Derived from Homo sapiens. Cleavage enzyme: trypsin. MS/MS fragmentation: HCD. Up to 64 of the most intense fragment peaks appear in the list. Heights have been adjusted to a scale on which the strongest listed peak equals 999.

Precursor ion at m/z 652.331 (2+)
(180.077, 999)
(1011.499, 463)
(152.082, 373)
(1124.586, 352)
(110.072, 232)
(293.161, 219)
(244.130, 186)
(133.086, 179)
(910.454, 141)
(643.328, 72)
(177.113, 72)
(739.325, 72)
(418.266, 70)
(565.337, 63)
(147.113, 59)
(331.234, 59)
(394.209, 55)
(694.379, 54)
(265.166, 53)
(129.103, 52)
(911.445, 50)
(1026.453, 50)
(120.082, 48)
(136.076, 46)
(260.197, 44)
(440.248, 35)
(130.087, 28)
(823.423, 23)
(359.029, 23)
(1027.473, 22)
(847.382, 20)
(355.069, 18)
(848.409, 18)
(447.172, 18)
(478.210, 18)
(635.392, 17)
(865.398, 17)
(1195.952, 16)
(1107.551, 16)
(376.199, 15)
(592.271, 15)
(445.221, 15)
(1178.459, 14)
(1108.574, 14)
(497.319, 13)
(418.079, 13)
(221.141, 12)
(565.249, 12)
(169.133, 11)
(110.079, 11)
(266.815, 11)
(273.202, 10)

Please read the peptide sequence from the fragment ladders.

Neutral mass 1302.647 Da (precursor m/z 652.331, 2+).

y series, read from the C-terminus, beginning at water plus a proton (19.018):
y1 147.113: +128.095 = K
y2 260.197: +113.084 = L/I
y3 331.234: +71.037 = A
y4 418.266: +87.032 = S
y5 565.337: +147.071 = F
y6 694.379: +129.042 = E
y7 823.423: +129.044 = E
y8 910.454: +87.031 = S
y9 1011.499: +101.045 = T
y10 1124.586: +113.087 = L/I
Spacing between the final y ion and MH+: 179.07 = H with the terminal +42.01

The b series goes from the N-terminus, and its starting value is a proton (1.007):
b1 180.077: +179.070 = H with the terminal +42.01
b2 293.161: +113.084 = L/I
b3 394.209: +101.048 = T
b ion 739.325: +345.116 = residues not identified by this step

For the matched peptide, [+42.0106]-HITSEEFSALK, the calculated mass is 1302.646 Da. The masses do not tell L from I, so that choice is not read from the ladders.

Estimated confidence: near certain, 99%
Peak identities:
180.077: b1+
1011.499: y9+
152.082: a1+
1124.586: y10+
110.072: Imm-H
293.161: b2+
910.454: y8+
643.328: precursor-H2O++
739.325: b6+
418.266: y4+
565.337: y5+
147.113: y1+
331.234: y3+
394.209: b3+
694.379: y6+
265.166: a2+
129.103: y1-H2O+
1026.453: b9-H2O+
120.082: Imm-F
260.197: y2+
130.087: y1-NH3+
823.423: y7+
447.172: int(TSEE)
478.210: b8-H2O++
1107.551: y10-NH3+
376.199: b3-H2O+
592.271: b5-H2O+